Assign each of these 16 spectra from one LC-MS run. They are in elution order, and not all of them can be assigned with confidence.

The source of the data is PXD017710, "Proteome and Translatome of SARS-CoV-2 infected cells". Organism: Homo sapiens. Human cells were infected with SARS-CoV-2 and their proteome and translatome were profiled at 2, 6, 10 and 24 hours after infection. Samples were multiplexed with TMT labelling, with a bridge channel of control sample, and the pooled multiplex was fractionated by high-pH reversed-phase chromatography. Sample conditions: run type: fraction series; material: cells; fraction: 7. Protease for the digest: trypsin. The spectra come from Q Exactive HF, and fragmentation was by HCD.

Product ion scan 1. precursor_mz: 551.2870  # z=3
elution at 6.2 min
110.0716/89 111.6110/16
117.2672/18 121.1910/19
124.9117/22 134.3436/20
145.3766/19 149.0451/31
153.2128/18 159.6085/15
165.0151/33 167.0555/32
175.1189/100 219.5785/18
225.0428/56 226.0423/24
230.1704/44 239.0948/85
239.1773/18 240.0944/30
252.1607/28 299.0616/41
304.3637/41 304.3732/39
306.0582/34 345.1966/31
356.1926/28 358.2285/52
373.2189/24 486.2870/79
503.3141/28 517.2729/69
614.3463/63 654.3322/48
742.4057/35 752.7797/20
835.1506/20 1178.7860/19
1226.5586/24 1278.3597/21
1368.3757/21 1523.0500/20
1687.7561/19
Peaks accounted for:
110.0716: imm. H
175.1189: y1
230.1704: cleaved tag
356.1926: y3-NH3
358.2285: b1
373.2189: y3
486.2870: b2
517.2729: y5
614.3463: b3
654.3322: y6
742.4057: b4
Best candidate: (+229.16)-QQQQQQHGSPTR (confidence 95%)
Mods: a TMT 6/10/11-plex tag on the N-terminus
Bond coverage: 8 of 11
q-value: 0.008
Taxon: Homo sapiens

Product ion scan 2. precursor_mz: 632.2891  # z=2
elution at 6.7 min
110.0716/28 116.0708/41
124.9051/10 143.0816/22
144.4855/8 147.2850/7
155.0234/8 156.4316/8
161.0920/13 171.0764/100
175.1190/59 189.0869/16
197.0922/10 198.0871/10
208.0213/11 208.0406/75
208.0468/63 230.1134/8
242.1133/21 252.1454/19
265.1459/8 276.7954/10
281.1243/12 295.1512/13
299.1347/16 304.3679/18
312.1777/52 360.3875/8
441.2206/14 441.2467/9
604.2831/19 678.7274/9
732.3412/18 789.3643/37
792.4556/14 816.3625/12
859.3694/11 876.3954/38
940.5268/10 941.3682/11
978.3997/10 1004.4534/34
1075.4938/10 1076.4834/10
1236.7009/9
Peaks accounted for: nothing assigned
Best candidate: no reliable match

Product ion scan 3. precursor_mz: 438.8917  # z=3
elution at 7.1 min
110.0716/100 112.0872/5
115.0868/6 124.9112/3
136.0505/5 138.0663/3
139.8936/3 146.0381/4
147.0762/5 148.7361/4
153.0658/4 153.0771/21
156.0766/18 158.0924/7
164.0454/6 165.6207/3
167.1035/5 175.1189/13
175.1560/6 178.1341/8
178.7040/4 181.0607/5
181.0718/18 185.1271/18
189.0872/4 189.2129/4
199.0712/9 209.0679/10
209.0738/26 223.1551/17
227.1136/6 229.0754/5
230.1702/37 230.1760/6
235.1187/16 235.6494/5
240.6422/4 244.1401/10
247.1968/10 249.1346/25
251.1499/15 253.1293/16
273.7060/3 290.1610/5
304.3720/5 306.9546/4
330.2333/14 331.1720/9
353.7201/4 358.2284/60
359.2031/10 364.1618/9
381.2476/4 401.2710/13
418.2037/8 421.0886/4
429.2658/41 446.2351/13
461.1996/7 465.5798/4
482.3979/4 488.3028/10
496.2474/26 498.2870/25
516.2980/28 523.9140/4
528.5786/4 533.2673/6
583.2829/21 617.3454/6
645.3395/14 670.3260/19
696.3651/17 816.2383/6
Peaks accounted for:
110.0716: imm. H
112.0872: imm. R-NH3
138.0663: y1-H2O
156.0766: y1
230.1702: cleaved tag
235.1187: y2-H2O
253.1293: y2
330.2333: a1
331.1720: int SSR
358.2284: b1
401.2710: a2
418.2037: int SSSR
429.2658: b2
488.3028: a3
498.2870: b3-H2O
516.2980: b3
617.3454: a4
645.3395: b4
670.3260: y6
Best candidate: (+229.16)-QASESSSRPH (confidence 70%)

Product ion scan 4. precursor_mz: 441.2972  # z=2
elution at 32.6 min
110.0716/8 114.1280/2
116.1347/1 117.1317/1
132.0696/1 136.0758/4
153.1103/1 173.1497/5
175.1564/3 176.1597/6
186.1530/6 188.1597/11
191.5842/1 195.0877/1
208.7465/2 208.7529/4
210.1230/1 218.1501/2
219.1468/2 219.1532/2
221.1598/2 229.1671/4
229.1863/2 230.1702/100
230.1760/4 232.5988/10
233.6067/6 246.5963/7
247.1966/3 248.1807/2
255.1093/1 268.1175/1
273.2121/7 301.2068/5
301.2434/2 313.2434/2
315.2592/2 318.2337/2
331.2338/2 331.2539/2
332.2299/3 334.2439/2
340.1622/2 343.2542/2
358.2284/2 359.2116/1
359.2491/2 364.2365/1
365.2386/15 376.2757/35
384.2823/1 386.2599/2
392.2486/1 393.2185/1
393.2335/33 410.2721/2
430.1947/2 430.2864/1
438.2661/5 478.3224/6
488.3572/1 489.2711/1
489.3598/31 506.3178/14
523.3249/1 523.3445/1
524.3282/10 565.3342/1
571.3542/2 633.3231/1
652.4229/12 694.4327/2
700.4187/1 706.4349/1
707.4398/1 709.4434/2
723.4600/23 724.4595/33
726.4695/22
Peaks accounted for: nothing assigned
Best candidate: no confident match

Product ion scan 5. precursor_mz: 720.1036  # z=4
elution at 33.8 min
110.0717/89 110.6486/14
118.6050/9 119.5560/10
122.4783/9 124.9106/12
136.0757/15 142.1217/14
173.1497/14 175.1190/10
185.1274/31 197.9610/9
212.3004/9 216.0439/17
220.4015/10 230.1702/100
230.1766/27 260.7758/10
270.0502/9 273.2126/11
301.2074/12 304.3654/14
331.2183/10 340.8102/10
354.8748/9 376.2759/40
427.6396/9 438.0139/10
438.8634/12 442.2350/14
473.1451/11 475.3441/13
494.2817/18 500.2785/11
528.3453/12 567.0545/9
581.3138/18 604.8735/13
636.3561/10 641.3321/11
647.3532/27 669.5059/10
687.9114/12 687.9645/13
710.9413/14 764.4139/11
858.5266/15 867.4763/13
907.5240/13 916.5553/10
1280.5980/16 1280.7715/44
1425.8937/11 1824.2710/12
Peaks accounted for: nothing assigned
Best candidate: unidentified

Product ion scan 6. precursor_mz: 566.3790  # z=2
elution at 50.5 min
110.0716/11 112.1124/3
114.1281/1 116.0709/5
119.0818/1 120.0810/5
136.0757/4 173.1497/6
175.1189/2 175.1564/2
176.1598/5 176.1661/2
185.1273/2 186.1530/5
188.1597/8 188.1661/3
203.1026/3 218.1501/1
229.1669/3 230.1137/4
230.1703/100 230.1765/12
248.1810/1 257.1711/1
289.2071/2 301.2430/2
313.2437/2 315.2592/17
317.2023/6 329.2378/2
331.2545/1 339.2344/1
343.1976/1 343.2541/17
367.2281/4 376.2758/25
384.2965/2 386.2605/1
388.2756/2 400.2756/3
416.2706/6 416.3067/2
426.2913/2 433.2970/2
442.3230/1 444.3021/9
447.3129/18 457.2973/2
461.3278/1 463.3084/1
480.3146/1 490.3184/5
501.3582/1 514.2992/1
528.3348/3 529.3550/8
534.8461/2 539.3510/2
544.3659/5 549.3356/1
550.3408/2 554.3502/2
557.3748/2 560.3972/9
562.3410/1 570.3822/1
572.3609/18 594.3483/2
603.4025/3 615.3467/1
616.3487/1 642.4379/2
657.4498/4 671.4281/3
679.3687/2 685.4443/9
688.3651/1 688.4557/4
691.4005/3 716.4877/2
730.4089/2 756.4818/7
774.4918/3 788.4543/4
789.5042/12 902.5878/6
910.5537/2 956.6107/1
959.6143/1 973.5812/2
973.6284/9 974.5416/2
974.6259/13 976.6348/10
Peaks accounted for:
230.1703: cleaved tag
289.2071: a1
317.2023: b1
376.2758: y1
388.2756: a2
416.2706: b2
447.3129: y2
501.3582: a3
529.3550: b3
557.3748: p-H2O^2
603.4025: y4
657.4498: a5
685.4443: b5
716.4877: y5
756.4818: b6
Best candidate: (+229.16)-SVLVGAK(+229.16) (confidence 35%)

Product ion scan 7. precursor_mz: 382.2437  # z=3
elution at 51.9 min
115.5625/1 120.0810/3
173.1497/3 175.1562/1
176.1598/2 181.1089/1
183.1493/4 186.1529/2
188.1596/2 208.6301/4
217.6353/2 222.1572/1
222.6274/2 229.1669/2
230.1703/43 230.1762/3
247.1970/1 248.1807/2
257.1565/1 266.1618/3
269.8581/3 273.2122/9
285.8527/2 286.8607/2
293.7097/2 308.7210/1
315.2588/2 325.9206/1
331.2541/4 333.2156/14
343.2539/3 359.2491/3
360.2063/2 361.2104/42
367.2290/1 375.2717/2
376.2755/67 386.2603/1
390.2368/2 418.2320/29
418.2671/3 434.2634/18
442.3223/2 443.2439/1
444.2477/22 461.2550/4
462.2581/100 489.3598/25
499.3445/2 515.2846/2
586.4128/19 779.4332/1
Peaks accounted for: nothing assigned
Best candidate: no reliable match

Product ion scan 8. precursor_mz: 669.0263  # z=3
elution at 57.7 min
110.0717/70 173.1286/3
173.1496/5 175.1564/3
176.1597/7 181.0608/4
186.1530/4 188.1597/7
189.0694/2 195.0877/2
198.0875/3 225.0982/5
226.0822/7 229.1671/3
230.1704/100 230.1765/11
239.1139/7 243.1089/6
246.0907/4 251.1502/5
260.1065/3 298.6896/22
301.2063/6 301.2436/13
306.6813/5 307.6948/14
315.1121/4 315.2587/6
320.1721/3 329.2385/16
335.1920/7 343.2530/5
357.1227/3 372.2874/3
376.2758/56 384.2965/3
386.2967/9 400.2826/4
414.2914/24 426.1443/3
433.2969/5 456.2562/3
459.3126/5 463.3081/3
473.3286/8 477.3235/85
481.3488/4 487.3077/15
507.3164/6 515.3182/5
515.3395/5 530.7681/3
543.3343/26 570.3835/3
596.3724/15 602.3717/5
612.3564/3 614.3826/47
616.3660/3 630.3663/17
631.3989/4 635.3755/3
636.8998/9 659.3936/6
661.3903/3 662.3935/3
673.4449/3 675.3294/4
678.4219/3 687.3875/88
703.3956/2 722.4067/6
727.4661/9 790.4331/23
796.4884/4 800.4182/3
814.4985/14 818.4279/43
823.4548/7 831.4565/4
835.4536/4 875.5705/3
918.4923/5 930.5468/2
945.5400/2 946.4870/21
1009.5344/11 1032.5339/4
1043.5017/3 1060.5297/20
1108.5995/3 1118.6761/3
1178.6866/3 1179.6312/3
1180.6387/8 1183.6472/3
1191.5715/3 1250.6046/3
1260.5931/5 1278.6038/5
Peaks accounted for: nothing assigned
Best candidate: unassigned

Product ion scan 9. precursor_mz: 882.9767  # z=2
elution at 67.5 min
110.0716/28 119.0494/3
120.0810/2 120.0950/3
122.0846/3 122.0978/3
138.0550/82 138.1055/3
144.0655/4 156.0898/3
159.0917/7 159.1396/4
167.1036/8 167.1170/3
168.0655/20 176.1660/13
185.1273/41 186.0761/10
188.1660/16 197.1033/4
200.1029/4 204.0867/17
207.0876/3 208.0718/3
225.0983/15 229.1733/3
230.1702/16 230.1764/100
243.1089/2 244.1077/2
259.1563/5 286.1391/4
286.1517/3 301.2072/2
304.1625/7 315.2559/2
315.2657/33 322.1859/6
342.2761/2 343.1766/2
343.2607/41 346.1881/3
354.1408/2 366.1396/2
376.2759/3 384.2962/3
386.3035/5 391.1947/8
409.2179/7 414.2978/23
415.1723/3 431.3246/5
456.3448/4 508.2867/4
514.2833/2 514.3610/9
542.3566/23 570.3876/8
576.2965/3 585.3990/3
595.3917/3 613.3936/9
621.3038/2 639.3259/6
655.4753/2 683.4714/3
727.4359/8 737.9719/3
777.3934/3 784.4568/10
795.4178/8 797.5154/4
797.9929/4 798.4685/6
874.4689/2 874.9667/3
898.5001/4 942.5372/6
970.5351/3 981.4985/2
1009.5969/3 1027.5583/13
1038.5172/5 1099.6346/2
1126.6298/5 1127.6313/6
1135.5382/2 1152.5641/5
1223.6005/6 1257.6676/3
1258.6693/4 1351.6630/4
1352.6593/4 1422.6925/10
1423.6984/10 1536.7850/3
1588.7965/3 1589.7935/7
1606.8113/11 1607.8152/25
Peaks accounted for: nothing assigned
Best candidate: unknown

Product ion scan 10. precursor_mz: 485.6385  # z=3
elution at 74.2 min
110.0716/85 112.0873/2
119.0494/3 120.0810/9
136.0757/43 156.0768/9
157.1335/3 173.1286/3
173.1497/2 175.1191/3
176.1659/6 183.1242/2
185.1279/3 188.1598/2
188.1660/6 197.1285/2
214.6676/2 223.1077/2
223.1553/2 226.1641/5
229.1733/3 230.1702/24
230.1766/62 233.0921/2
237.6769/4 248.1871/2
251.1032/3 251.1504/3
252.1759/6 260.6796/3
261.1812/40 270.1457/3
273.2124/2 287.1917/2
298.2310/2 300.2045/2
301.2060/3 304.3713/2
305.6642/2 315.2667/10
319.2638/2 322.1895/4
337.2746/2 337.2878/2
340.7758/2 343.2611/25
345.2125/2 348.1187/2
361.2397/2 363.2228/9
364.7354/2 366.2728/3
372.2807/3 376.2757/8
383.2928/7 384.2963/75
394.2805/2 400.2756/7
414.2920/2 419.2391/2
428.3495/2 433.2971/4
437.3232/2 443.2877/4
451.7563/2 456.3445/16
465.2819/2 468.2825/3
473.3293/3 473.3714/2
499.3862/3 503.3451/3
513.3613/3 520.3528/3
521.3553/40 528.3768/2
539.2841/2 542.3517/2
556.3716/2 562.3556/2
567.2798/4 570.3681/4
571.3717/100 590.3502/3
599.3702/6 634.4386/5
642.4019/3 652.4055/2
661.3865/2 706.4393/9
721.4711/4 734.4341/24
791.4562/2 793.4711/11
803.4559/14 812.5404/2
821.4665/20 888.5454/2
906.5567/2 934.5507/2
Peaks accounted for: nothing assigned
Best candidate: unassigned

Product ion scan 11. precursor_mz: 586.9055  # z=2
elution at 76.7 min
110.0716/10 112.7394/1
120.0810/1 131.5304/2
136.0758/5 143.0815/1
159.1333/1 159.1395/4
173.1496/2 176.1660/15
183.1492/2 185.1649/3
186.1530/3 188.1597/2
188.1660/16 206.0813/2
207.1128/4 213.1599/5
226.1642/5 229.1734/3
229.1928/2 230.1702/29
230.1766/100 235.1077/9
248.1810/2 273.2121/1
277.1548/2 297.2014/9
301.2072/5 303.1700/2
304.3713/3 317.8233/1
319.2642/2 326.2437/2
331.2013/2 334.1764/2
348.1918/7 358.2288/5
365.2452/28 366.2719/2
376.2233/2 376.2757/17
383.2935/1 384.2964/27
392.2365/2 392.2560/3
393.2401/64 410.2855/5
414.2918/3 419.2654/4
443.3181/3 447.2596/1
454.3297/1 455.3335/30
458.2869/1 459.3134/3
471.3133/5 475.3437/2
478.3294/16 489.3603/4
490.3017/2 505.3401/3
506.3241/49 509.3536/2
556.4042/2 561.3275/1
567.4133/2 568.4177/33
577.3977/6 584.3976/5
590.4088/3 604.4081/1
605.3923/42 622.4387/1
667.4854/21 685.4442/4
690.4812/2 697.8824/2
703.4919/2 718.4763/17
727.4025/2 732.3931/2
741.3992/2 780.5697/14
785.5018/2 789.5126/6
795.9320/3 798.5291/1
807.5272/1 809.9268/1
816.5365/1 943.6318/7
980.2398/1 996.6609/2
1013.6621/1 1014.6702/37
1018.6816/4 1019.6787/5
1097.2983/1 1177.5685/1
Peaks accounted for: nothing assigned
Best candidate: no confident match

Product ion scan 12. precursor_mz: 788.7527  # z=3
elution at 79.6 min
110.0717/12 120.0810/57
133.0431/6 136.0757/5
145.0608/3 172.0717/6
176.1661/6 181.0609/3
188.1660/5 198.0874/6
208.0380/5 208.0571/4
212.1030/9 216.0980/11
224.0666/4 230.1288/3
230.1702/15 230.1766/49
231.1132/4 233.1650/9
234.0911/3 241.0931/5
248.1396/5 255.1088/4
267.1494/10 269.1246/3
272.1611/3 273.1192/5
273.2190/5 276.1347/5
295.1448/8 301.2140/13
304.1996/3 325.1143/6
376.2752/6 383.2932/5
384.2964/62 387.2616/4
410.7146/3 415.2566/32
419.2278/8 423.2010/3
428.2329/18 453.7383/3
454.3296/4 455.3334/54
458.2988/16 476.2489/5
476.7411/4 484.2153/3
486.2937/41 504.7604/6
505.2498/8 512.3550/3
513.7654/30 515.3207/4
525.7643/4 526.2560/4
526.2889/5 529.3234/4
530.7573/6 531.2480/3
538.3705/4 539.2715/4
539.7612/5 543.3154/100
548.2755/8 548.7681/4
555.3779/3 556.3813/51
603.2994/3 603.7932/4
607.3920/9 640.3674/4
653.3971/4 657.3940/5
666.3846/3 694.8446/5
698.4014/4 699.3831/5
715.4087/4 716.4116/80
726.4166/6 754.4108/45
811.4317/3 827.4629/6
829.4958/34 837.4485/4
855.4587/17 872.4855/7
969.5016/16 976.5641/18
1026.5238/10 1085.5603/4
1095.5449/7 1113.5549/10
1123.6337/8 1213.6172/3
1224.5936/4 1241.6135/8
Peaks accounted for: nothing assigned
Best candidate: unassigned

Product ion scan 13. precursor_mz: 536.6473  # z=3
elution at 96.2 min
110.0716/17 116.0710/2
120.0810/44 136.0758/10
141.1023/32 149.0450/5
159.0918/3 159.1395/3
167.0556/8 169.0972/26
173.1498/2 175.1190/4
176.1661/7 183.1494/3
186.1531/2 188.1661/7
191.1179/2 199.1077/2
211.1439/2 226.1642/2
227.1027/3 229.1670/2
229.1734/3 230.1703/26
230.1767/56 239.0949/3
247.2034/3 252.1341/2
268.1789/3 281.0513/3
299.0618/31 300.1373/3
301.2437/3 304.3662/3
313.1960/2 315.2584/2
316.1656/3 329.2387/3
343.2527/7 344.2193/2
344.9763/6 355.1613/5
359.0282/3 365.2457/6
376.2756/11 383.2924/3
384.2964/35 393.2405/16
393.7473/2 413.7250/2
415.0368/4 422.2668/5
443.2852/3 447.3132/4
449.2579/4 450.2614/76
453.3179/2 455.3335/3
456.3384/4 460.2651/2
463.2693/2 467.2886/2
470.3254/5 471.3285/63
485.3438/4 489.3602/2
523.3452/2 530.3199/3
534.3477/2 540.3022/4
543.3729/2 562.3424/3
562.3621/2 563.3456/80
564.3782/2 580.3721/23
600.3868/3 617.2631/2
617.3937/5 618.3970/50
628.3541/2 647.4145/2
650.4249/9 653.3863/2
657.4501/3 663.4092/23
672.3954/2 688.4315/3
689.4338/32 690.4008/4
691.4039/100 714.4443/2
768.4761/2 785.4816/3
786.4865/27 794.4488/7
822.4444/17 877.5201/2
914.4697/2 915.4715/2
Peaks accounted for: nothing assigned
Best candidate: unidentified

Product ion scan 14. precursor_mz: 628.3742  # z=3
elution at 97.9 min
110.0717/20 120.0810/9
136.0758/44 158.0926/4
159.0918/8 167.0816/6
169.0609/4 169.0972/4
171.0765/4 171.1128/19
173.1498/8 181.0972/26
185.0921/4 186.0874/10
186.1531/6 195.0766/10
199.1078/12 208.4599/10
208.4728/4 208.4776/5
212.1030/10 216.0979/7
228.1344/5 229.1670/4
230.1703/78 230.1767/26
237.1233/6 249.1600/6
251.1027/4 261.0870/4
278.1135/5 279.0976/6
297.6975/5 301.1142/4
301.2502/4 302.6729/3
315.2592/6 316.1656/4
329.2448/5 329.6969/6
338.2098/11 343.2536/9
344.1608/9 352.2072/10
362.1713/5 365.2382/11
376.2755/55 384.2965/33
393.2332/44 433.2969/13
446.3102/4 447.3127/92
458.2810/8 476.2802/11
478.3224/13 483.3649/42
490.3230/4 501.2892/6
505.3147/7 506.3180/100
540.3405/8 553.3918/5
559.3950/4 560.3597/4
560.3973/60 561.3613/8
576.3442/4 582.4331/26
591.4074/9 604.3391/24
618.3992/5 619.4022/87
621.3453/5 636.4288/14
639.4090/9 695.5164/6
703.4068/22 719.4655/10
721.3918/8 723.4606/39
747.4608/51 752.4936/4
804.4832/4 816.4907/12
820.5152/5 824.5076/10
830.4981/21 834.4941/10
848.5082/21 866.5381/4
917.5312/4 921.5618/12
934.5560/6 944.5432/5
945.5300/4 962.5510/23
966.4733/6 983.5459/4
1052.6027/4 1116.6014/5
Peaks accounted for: nothing assigned
Best candidate: unknown

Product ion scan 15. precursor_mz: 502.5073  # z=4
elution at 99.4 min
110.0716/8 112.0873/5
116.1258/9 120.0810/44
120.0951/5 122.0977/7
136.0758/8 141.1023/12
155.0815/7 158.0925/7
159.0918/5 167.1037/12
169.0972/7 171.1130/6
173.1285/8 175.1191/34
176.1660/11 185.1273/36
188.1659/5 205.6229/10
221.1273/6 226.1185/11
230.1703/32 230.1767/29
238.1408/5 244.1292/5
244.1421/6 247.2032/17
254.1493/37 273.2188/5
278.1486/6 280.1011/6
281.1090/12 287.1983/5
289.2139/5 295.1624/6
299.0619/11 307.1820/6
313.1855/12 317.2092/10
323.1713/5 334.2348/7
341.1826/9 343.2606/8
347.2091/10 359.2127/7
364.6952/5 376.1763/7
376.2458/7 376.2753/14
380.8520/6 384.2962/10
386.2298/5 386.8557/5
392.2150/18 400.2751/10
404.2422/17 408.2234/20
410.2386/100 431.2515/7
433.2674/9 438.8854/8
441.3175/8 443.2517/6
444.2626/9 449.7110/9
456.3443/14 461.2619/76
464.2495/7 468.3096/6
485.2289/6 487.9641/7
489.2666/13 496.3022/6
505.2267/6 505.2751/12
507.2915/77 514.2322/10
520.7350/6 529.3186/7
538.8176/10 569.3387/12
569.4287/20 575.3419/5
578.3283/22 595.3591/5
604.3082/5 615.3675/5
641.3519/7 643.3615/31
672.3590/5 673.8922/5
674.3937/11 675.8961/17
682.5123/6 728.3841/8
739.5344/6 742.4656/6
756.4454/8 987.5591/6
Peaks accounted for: nothing assigned
Best candidate: no confident match

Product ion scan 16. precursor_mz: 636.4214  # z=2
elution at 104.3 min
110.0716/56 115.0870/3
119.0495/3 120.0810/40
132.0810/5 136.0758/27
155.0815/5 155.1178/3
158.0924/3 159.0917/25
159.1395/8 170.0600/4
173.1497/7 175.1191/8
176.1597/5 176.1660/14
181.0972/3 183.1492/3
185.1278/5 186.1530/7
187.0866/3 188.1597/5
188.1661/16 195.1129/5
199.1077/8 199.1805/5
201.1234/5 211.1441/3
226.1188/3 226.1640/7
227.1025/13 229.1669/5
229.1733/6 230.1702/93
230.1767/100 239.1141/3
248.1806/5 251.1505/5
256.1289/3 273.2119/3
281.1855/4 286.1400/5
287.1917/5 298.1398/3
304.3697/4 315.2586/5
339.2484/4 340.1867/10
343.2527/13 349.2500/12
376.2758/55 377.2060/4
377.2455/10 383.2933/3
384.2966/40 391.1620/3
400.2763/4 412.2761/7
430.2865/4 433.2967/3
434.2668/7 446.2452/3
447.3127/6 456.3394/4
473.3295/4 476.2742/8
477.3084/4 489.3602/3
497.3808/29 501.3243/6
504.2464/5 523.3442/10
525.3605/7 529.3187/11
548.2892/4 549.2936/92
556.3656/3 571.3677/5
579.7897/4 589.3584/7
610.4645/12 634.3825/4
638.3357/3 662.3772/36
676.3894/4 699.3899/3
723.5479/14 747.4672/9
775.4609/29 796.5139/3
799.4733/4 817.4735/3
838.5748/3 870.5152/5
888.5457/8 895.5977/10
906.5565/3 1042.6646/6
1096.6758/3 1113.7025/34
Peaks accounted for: nothing assigned
Best candidate: unidentified